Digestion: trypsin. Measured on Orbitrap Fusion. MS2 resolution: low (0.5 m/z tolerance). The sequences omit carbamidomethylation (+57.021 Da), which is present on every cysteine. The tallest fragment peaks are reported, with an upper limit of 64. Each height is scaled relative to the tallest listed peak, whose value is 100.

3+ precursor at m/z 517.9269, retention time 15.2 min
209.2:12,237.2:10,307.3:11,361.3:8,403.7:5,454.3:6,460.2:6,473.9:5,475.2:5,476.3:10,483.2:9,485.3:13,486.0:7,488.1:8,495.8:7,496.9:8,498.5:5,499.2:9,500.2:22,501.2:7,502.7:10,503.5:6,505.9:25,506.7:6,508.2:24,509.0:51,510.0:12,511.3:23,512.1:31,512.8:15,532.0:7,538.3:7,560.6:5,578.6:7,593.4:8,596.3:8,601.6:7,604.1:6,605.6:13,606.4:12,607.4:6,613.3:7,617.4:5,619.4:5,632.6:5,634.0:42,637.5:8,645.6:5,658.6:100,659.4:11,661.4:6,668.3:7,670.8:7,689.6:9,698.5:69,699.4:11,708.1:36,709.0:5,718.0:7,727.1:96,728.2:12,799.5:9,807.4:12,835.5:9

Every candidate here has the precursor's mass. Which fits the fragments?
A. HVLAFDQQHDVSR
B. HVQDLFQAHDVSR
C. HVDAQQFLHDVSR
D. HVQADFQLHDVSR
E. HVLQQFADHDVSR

It is E, HVLQQFADHDVSR. Series b and y, matched ions: 12 for A, 12 for B, 12 for C, 13 for D and 16 for E.

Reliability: very high
Matched peaks:
- y11^2, 658.6
- y12^2, 708.1
- prec-18^3, 512.1
- a2, 209.2
- y5^2, 307.3
- b2, 237.2
- y4, 476.3
- b12^2, 689.6
- y7, 799.5
- y3, 361.3
- y5, 613.3
- y8^2, 473.9